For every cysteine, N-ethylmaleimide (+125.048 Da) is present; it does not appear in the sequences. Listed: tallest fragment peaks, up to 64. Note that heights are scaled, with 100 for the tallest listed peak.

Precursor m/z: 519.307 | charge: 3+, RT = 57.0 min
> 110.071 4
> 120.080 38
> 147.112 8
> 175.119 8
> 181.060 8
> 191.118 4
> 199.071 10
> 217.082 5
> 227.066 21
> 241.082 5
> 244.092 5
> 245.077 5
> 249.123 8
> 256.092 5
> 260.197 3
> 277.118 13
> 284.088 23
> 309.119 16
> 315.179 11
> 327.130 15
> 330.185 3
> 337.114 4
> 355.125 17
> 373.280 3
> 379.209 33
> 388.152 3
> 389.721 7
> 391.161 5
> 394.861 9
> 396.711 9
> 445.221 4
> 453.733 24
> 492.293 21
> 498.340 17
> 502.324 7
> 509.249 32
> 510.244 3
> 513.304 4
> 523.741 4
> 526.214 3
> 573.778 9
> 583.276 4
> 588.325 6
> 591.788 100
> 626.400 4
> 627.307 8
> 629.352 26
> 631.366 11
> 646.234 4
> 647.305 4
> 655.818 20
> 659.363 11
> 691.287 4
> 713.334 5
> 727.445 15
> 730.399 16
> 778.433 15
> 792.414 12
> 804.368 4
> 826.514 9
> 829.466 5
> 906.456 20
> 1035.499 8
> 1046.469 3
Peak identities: F immonium (120.080), y1 (175.119), b6^2+ (330.185), y4 (498.340), precursor-H2O^3+ (513.304), b5 (588.325), y5 (626.400), a6 (631.366), b6 (659.363), y6 (727.445), b7 (730.399), y7 (826.514), b8 (829.466)
Shortlist: {"RFLGNAAVTQPLLR": 0.99}
PTMs: none; Calculated mass: 1554.8994 Da; Share of listed intensity explained: 20%; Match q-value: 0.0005; Protein's organism: Rhodotorula toruloides; Observed mass: 1554.899 Da

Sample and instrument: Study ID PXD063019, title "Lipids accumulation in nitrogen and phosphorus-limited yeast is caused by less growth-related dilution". Species listed for the study: Yarrowia lipolytica and Rhodotorula toruloides. The sample: strain: IFO0880; material: cells; method: label-free data-dependent acquisition, Orbitrap Fusion Lumos. The digest was prepared with trypsin. Acquired with HCD fragmentation.